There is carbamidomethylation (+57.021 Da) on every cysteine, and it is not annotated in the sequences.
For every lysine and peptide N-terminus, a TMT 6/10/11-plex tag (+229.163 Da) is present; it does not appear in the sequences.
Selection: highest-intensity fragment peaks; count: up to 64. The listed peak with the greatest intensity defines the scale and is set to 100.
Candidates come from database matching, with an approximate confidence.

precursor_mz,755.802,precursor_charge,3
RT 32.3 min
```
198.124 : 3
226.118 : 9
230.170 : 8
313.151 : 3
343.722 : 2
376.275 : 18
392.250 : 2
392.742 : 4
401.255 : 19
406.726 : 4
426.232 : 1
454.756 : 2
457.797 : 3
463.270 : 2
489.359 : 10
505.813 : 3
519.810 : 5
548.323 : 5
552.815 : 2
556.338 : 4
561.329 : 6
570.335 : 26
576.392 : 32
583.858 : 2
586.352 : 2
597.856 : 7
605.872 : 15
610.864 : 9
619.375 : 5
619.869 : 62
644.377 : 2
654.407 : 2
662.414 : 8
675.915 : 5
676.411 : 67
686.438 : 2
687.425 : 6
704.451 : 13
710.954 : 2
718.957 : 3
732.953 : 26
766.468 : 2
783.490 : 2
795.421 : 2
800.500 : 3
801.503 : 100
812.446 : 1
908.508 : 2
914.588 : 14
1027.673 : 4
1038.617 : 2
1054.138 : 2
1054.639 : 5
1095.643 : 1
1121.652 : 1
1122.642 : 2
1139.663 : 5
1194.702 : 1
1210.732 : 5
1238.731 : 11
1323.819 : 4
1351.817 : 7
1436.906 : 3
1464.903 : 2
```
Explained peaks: [(376.275, "y1"), (489.359, "y2"), (576.392, "y3"), (704.451, "y4"), (801.503, "y5"), (401.255, "y5^2"), (914.588, "y6"), (457.797, "y6^2"), (1027.673, "y7"), (586.352, "b3"), (812.446, "b5"), (406.726, "b5^2"), (463.270, "b6^2"), (1038.617, "b7"), (519.810, "b7^2"), (1139.663, "b8"), (570.335, "b8^2"), (1238.731, "b9"), (619.869, "b9^2"), (1351.817, "b10"), (676.411, "b10^2"), (1464.903, "b11"), (732.953, "b11^2"), (686.438, "y4-H2O"), (687.425, "y4-NH3"), (343.722, "y4-H2O^2"), (783.490, "y5-H2O"), (392.250, "y5-H2O^2"), (392.742, "y5-NH3^2"), (795.421, "b5-NH3"), (908.508, "b6-NH3"), (454.756, "b6-NH3^2"), (1121.652, "b8-H2O"), (1122.642, "b8-NH3"), (561.329, "b8-H2O^2"), (610.864, "b9-H2O^2"), (1210.732, "a9"), (1323.819, "a10"), (1436.906, "a11"), (198.124, "internal PQ-CO"), (226.118, "internal PQ"), (313.151, "internal PQS"), (426.232, "internal LPQS"), (230.170, "tag ion")]
ID: AERPELLTVILPQSLK
How sure: very strong
Mods: only the fixed ones | Elemental formula: C98[13C]8H183N23[15N]2O28 | Explained intensity: 87% | Bond coverage: 12 of 15 | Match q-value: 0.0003 | Measured neutral mass: 2264.384 Da

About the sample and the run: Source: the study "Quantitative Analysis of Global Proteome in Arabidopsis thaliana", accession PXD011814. Origin (species): Arabidopsis thaliana. Liquid nitrogen grinding, urea lysis, TCA precipitation, trypsin digestion, TMT 6-plex labelling, high pH RP-HPLC into 18 fractions, nanoLC-MS/MS on Q Exactive with EASY-nLC 1000. Experimental condition: material: seedling. The proteins had been digested by trypsin. The mass spectrometer used was Q Exactive, with HCD as the fragmentation method.